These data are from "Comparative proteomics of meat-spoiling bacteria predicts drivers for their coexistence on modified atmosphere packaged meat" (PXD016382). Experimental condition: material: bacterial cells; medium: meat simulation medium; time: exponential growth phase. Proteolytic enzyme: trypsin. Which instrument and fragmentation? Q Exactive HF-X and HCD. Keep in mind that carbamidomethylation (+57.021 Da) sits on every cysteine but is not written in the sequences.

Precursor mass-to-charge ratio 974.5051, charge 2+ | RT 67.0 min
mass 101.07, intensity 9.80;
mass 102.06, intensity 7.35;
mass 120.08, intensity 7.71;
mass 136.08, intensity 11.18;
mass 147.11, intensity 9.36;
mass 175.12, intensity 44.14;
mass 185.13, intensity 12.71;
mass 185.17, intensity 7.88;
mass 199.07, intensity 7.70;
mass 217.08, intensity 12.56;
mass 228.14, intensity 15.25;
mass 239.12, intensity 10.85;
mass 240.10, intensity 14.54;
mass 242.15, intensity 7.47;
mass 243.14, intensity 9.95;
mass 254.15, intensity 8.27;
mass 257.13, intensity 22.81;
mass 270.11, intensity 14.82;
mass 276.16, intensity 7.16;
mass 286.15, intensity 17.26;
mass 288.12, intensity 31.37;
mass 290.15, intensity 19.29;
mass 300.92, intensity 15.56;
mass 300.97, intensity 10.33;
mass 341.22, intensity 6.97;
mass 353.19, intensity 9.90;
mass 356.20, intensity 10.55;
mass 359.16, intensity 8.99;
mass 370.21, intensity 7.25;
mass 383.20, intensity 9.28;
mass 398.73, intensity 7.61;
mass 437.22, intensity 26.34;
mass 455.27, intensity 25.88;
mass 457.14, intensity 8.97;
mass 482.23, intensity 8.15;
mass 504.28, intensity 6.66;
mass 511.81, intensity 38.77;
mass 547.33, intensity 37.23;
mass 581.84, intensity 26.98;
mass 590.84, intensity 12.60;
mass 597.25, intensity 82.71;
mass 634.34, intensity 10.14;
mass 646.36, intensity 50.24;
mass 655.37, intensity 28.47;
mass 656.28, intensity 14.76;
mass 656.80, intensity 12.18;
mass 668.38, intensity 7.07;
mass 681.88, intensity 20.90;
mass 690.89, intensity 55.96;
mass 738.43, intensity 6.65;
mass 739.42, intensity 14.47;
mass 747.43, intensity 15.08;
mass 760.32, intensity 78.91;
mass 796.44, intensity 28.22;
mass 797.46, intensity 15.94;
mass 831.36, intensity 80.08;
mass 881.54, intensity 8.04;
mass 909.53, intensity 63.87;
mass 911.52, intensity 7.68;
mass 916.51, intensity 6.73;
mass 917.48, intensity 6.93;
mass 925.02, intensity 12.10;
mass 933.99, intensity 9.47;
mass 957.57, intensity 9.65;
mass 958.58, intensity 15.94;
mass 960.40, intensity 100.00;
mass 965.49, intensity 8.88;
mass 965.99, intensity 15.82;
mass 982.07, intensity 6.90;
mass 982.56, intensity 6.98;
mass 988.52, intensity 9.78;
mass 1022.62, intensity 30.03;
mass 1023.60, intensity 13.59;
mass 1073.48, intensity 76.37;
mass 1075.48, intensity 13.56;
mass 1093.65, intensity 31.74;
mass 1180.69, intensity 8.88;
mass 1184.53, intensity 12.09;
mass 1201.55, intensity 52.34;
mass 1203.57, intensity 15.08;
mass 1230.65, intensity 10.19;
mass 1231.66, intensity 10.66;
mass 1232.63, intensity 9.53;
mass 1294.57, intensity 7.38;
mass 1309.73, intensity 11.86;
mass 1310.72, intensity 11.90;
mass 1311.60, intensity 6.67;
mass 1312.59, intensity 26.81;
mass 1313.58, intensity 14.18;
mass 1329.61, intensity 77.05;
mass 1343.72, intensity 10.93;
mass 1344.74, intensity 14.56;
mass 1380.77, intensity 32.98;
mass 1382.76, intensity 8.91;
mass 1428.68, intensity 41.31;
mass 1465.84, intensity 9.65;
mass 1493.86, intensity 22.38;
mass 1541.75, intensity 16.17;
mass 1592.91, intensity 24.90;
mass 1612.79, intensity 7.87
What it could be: {"QEM[+15.9949]SLIELAYHILDEK": "very likely, 90%"}
PTMs: oxidation on M3; Elemental formula: C86H138N20O29S; Monoisotopic mass: 1946.9659 Da; From protein: Probable DNA-directed RNA polymerase subunit delta (rpoE, A0A1D2LST6); Neutral mass: 1946.996 Da
Assigned peaks: y1 (147.11), y2 (276.16), y4 (504.28), y7 (917.48), y8 (988.52), y10 (1230.65), y11 (1343.72), b2-H2O (240.10), a1 (101.07), p-H2O²⁺ (965.49), p-NH3²⁺ (965.99), imm E (102.06), imm Y (136.08), y10 13C (1231.66)